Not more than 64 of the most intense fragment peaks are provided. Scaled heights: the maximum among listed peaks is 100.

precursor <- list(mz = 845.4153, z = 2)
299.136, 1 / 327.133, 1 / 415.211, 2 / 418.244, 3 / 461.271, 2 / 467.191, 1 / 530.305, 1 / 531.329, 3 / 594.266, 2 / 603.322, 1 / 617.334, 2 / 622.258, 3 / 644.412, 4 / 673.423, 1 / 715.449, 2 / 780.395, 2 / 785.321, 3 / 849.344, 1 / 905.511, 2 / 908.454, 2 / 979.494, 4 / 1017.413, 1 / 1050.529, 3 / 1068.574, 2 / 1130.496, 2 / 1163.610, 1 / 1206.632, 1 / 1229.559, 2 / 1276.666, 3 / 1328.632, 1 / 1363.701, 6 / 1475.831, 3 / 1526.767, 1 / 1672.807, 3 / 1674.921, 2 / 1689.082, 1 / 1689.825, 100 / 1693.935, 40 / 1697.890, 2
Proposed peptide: YYSAHYMTLVVQSK (confidence 99%)
Modified residues: none | Molecular formula: C78H116N18O22S | Monoisotopic mass: 1688.8232 Da | Intensity explained: 62% | Backbone bonds with an ion: 10 of 13 | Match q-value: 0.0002 | Observed mass: 1688.816 Da | Residues whose order the peaks leave open: M7-T8, Q12-K14
Peak identities:
461.271 → y4
673.423 → y6
905.511 → y8
1068.574 → y9
603.322 → y10²⁺
1276.666 → y11
1363.701 → y12
1526.767 → y13
327.133 → b2
622.258 → b5
785.321 → b6
1017.413 → b8
1130.496 → b9
1229.559 → b10
1328.632 → b11
467.191 → b4-H2O
299.136 → a2
594.266 → a5
1689.825 → precursor

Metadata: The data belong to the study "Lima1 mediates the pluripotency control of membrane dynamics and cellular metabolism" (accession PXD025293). Derived from Mus musculus. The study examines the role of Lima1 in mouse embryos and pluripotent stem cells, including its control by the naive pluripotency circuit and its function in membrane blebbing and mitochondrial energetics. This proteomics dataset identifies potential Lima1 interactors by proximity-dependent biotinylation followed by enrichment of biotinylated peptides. Recorded for this sample: treatment: proximity-dependent biotinylation of Lima1 interactors; extract: anti-biotin antibody enrichment of biotinylated peptides. The protease used was trypsin. Measured on timsTOF Pro. Where isotope peaks gave a fragment's charge, it was converted to its singly charged m/z.